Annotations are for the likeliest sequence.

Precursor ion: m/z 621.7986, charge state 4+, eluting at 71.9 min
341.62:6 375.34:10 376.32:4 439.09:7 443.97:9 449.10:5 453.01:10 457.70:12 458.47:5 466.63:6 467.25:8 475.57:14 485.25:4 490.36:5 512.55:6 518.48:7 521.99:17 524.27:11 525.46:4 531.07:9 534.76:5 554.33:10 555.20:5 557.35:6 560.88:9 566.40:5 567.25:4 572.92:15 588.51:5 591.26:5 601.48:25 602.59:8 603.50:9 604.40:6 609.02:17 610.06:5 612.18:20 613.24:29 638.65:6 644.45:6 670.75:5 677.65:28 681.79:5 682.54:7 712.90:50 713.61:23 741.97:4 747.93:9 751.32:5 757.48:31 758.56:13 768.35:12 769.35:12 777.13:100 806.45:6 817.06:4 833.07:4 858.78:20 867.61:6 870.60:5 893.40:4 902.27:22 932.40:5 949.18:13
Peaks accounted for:
ion	m/z
b8++	531.07
b4	554.33
b4 isotope	555.20
y14+++ or b14-H2O+++	572.92
y5	588.51
y10++	612.18
y11++	677.65
y12++	712.90
y18+++	747.93
b6	769.35
y13++	777.13
y14++ or b14-H2O++	858.78
b14++	867.61
y15++	902.27
b7	932.40
b15++	949.18
Rank 1: DKYFQSYQAMDIDKYIEQAK [99%]
Mods: none
Molecular formula: C112H166N26O36S
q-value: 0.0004

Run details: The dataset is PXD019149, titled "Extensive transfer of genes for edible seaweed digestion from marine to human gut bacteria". The biological material was derived from Bacteroides thetaiotaomicron. Experimental condition: strain: 3731. Digested with trypsin. Spectra were recorded on LTQ Orbitrap Classic using CID fragmentation. Fragments were measured at unit resolution, so match them within 0.5 m/z.